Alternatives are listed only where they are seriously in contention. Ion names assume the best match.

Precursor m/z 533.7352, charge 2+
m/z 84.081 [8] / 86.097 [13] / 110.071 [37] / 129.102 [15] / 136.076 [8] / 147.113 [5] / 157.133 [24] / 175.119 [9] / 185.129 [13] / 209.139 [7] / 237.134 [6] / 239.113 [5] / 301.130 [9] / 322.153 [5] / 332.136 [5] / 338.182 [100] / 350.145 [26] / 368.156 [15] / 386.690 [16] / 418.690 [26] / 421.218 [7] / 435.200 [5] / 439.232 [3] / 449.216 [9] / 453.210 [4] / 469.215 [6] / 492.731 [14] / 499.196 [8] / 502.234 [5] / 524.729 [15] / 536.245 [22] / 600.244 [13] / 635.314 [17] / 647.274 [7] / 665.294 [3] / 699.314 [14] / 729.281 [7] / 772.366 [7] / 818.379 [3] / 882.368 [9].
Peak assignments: imm(H) = 110.071 | imm(Y) = 136.076 | y(1) = 175.119 | int(HV-28) = 209.139 | int(HV) = 237.134 | int(TH) = 239.113 | y(2) = 338.182 | b(3)-18 = 350.145 | b(3) = 368.156 | y(6)-64^2 = 386.690 | y(6)^2 = 418.690 | y(3)-18 = 435.200 | b(4)-18 = 449.216 | y(3) = 453.210 | y(7)^2 = 469.215 | int(HVM(ox)D) = 499.196 | precursor-18^2 = 524.729 | y(4)-64 = 536.245 | y(4) = 600.244 | y(5)-64 = 635.314 | b(6)-64 = 665.294 | y(5) = 699.314 | b(6) = 729.281
Call: ETHVM(ox)DYR
Posterior probability: 99%
PTMs: oxidation on M5
Theoretical neutral mass: 1065.4549 Da
Share of listed intensity explained: 71%
Cleavages seen: 7 of 7
From protein: Proteasome activator complex subunit 2 (PSME2, Q9UL46)
Location: 181-188
Order not fixed by the main ion series: none

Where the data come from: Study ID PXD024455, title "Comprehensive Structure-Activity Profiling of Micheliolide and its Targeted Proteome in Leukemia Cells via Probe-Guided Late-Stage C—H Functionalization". The sample derives from Homo sapiens. Conditions of this sample: strain: M9-ENL1; material: cell lysate; extract: neutravidin pull-down with biotinylated micheliolide probe. Enzymatic digestion was performed using trypsin. Recorded with HCD fragmentation (instrument: Q Exactive Plus).